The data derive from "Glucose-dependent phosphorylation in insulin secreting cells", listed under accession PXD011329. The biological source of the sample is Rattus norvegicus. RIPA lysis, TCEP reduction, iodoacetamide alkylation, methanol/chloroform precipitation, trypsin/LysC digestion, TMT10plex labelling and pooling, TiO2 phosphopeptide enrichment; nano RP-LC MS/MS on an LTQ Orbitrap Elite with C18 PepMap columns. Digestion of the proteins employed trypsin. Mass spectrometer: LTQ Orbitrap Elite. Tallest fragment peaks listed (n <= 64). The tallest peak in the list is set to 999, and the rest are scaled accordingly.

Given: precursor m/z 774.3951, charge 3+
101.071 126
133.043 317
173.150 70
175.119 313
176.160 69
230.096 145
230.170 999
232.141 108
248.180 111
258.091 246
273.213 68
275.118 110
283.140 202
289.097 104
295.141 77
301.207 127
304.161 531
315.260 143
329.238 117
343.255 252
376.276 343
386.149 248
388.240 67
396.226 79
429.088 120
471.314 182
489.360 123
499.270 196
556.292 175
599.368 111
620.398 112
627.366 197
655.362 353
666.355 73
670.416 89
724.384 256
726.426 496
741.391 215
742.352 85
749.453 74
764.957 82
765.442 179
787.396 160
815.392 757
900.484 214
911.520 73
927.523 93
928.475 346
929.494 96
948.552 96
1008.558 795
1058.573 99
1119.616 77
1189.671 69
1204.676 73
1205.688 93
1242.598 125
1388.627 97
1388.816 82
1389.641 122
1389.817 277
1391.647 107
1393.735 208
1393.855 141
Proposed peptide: (tmt)-GPDGVC(cam)IPC(cam)QPGQPGQLVGR
Probability correct: 99%
Formula: C95[13C]4H162N29[15N]O30S2
Calculated mass: 2320.1619 Da
Mass error: +0.7 ppm
Matched intensity: 49%
Bonds covered: 9 of 19
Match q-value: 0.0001
Protein match: Arachidonate--CoA ligase (Slc27a4, A6JTS4)
Organism: Rattus norvegicus
Neutral mass: 2320.163 Da
Stretches of unproven order: G1-D3, P8-Q10, P11-Q13, P14-V18
Fragment ions: 101.071 [imm. Q] | 133.043 [imm. C(cam)] | 175.119 [y(1)] | 230.170 [intact tag] | 232.141 [y(2)] | 283.140 [internal QPG] | 386.149 [internal PC(cam)Q] | 396.226 [internal PGQL] | 499.270 [b(3)] | 556.292 [b(4)] | 627.366 [a(5)] | 655.362 [b(5)] | 726.426 [y(7)] | 787.396 [a(6)] | 815.392 [b(6)] | 900.484 [a(7)] | 928.475 [b(7)] | 1008.558 [y(10)]